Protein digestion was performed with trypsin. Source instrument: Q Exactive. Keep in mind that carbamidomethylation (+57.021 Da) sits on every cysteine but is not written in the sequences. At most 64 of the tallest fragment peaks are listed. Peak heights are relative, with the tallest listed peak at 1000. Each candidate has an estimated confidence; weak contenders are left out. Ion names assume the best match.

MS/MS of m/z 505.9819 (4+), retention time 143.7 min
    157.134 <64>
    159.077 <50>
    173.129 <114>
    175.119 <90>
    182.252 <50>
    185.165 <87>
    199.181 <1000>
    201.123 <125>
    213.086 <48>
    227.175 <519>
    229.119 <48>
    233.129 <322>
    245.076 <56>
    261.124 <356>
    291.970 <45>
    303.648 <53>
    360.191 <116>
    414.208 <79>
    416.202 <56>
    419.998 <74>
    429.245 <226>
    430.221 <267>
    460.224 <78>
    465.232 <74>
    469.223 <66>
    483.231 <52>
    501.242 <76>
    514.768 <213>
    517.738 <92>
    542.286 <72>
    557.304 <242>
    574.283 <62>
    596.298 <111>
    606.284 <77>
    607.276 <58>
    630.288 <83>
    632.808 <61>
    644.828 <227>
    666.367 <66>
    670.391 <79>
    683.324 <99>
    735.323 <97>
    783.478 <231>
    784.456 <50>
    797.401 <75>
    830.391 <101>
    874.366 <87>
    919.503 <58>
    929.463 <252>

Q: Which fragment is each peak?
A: 175.119 = y1 +R, 469.223 = y3 +M[+15.9949]F, 606.284 = y4 +H, 303.648 = y4^2, 735.323 = y5 +E, 460.224 = y7^2 +AL, 517.738 = y8^2 +D, 574.283 = y9^2 +L, 414.208 = b4, 501.242 = b5 +S, 630.288 = b6 +E, 874.366 = b8 +ED, 542.286 = y4-CH4SO, 830.391 = y6-H2O, 416.202 = y6-NH3^2, 483.231 = b5-H2O

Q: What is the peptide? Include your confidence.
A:
* AREGSEEDLDALEHM[+15.9949]FR - high, 99%